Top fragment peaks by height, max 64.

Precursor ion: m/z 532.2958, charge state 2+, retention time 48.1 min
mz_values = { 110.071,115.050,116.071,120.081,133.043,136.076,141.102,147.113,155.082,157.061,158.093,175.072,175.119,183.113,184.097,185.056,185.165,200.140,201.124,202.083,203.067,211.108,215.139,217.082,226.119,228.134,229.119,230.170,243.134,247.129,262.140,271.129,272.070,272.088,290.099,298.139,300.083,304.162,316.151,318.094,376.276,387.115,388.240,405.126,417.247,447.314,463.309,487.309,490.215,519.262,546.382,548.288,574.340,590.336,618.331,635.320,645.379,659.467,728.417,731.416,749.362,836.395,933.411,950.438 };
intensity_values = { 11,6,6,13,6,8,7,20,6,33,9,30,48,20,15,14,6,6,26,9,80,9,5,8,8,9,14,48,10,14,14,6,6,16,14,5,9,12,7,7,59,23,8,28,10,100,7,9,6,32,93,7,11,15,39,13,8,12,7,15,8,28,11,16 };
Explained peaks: 376.276 [y1 +K[TMT6plex]] | 447.314 [y2 +A] | 546.382 [y3 +V] | 659.467 [y4 +I] | 203.067 [b2 +SD] | 290.099 [b3 +S] | 405.126 [b4 +D] | 185.056 [b2-H2O] | 272.088 [b3-H2O] | 387.115 [b4-H2O] | 175.072 [a2] | 201.124 [internal DI-CO] | 229.119 [internal DI] | 298.139 [internal SDI-H2O] | 300.083 [internal DSD-H2O] | 316.151 [internal SDI] | 318.094 [internal DSD] | 230.170 [whole tag]
Peptide call: SDSDIVAK[TMT6plex] (high)
Modifications: a TMT 6/10/11-plex tag on K8; Molecular formula: C42[13C]4H79N10[15N]O17; Calculated monoisotopic mass: 1062.5760 Da; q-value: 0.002; Protein: U1 small nuclear ribonucleoprotein A (snf, P43332); Protein positions: 86-93; Precursor neutral mass: 1062.577 Da

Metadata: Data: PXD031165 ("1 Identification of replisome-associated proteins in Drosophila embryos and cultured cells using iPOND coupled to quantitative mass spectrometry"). Derived from Drosophila melanogaster. iPOND (isolation of proteins on nascent DNA) coupled to TMT quantitative proteomics was used to identify replication fork-associated proteins in post-MZT Drosophila embryos and cultured S2 cells. EdU pulse-labelled samples were compared with thymidine chase controls across biological replicates multiplexed in one TMT experiment per system. Conditions of this sample: extract: iPOND streptavidin pull-down of EdU-labelled nascent chromatin; multiplexed conditions: EdU pulse and thymidine chase replicates. Cleaved with trypsin. Fragmentation method: HCD.